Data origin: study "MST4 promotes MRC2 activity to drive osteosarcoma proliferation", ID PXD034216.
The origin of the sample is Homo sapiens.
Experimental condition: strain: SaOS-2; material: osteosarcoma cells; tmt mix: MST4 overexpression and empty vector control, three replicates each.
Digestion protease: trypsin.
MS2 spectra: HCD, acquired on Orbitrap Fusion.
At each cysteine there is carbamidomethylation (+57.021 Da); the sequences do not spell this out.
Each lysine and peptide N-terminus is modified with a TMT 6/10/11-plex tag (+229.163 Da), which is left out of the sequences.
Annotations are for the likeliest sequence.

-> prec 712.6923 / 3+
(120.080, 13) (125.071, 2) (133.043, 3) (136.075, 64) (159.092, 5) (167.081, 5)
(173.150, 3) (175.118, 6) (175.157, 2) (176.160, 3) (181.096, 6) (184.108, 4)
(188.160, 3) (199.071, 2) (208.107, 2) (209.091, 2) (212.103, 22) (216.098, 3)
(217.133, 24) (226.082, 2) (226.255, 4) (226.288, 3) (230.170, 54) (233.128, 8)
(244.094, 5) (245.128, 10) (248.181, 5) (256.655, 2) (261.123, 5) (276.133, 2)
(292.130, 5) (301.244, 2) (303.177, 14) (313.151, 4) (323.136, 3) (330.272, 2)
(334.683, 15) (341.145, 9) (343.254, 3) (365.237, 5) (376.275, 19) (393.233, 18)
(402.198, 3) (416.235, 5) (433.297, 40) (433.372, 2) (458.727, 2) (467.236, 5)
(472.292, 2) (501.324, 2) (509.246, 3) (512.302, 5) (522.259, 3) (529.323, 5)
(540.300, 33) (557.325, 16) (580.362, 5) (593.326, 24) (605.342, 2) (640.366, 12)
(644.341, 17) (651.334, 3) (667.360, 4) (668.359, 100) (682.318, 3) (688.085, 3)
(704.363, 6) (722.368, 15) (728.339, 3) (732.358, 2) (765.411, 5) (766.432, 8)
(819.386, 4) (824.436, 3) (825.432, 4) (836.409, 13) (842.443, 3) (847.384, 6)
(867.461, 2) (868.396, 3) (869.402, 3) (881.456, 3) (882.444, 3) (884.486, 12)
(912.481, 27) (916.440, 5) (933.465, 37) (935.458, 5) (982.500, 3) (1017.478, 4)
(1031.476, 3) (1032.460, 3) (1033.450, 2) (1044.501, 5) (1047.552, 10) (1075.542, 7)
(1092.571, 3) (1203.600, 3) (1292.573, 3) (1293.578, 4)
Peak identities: 120.080 immonium F, 133.043 immonium C(cam), 136.075 immonium Y, 184.108 internal PN-CO, 212.103 internal PN, 216.098 internal NE-CO, 217.133 internal PF-CO, 226.082 internal NE-H2O, 230.170 whole tag, 244.094 internal NE, 245.128 internal PF, 276.133 internal FQ, 292.130 internal YQ, 323.136 internal PNE-H2O, 341.145 internal PNE, 365.237 a1, 376.275 y1, 393.233 b1, 433.297 y2, 458.727 y6-NH3++, 467.236 y6++, 512.302 a2, 522.259 y7-H2O++, 540.300 b2, 593.326 y3, 640.366 a3, 651.334 b3-NH3, 668.359 b3, 704.363 y4-H2O, 722.368 y4, 765.411 b4, 819.386 y5-NH3, 836.409 y5, 884.486 a5, 912.481 b5, 916.440 y6-NH3, 933.465 y6, 1044.501 y7-NH3, 1047.552 a6, 1075.542 b6, 1203.600 b7
Peptide candidates:
1. YFQPFYQPNECGK (0.99)
PTMs: only the fixed ones
Theoretical neutral mass: 2135.0552 Da
Mass error: -0.1 ppm
Matched intensity: 72%
Cleavages seen: 12 of 12
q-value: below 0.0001
Organism: Homo sapiens